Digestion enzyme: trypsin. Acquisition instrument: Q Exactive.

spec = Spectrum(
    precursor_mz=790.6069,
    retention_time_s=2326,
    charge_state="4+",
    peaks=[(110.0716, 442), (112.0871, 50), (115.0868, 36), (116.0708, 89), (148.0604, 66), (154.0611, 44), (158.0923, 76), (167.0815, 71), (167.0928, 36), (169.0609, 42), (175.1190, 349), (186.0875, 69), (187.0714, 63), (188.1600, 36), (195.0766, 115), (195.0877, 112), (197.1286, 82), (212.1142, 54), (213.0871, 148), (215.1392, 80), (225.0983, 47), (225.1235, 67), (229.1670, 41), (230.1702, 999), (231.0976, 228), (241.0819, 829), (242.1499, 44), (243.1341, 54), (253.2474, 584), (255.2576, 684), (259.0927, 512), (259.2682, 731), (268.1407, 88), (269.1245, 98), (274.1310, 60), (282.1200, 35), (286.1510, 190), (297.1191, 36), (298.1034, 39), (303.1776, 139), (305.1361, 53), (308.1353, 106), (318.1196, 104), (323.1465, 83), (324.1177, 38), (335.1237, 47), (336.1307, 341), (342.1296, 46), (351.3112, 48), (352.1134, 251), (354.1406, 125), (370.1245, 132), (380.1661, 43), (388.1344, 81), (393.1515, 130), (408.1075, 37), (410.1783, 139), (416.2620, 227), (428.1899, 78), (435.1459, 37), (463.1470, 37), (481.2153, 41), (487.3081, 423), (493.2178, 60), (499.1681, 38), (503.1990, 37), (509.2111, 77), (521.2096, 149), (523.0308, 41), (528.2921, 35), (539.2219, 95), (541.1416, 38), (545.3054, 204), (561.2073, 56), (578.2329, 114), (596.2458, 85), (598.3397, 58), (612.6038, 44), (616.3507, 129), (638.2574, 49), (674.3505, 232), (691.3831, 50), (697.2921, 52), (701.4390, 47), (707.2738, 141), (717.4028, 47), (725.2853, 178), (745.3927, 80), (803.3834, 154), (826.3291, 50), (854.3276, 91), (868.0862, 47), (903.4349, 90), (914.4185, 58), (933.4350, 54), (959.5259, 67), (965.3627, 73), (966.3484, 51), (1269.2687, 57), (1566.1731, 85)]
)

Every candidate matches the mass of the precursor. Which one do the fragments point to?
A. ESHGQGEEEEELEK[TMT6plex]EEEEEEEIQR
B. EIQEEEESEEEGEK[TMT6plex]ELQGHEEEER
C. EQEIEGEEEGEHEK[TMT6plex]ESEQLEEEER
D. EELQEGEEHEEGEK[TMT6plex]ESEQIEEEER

A
Matches (b and y ions) = 12 for A, 2 for B, 1 for C and 2 for D.

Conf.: 99%
Fragment annotation: y1 at 175.12, y2 at 303.18, y3 at 416.26, y4 at 545.31, y5 at 674.35, y6 at 803.38, y12²⁺ at 903.43, b3 at 354.14, b5 at 539.22, b6 at 596.25, b7 at 725.29, b8 at 854.33, y1-NH3 at 158.09, y2-NH3 at 286.15, y7-H2O at 914.42, b3-H2O at 336.13, b4-H2O at 393.15, b5-H2O at 521.21, b6-H2O at 578.23, b7-H2O at 707.27, b9-H2O at 965.36, b9-NH3 at 966.35, a7 at 697.29, a8 at 826.33, int. SHG at 282.12, int. HGQ at 323.15, int. EEE-H2O at 370.12, int. HGQG at 380.17, int. EEE at 388.13, int. SHGQ at 410.18, int. EK[TMT6plex]E-H2O at 598.34, int. EK[TMT6plex]E at 616.35, int. EK[TMT6plex]EE at 745.39, imm H at 110.07, imm R-NH3 at 112.09, tag ion at 230.17